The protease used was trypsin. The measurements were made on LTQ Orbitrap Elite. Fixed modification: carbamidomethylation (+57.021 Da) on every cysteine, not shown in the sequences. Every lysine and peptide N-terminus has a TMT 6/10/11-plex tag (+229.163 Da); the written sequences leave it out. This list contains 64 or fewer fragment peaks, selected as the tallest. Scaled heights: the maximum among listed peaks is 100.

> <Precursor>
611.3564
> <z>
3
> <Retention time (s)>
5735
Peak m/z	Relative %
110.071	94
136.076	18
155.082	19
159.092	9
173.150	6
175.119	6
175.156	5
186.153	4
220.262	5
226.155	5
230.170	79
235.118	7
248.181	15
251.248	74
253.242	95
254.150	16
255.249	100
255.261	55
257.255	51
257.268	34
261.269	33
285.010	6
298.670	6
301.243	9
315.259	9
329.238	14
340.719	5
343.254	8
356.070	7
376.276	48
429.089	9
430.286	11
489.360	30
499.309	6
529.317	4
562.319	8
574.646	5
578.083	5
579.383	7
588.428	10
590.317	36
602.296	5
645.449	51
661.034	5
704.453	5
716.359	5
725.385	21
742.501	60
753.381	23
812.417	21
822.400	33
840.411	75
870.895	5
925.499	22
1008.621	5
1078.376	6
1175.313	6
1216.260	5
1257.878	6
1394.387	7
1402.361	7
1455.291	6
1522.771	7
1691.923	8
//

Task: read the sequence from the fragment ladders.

Neutral precursor mass: 1831.047 Da, from m/z 611.3564 at charge 3+.

y series | from C-terminus | start H2O + H+ (19.018):
y1 376.276: +357.258 = K(+229.16)
y2 489.360: +113.084 = L/I
y3 588.428: +99.068 = V
y4 645.449: +57.021 = G
y5 742.501: +97.052 = P
Subtracting the last y ion from MH+: 1089.55 = a gap that this step does not resolve

With a proton (1.007) as the starting point, the b ladder from the N-terminus reads:
b1 329.238: +328.231 = V with the terminal +229.16
b2 430.286: +101.048 = T
b3 590.317: +160.031 = C(+57.02)
b4 753.381: +163.064 = Y
b5 840.411: +87.030 = S

Given the precursor mass, the b ion at 840.411 and the y ion at 742.501 break bonds that are 250.15 apart: a gap that could be H + L/I

Result: VTCYS(250.15 Da)PGVLK, incomplete where a mass is shown. L stands for leucine or isoleucine, which have the same mass.

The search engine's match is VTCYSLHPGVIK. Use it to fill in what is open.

LH weighs 250.143, for the gap of 250.15.
The whole peptide comes to 1831.043 Da, against 1831.047 measured.

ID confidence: 99%
What each peak is:
110.071,Imm-H
136.076,Imm-Y
230.170,tag ion
254.150,int PGV
301.243,a1
329.238,b1
376.276,y1
430.286,b2
489.360,y2
562.319,a3
588.428,y3
590.317,b3
645.449,y4
725.385,a4
742.501,y5
753.381,b4
812.417,a5
822.400,b5-H2O
840.411,b5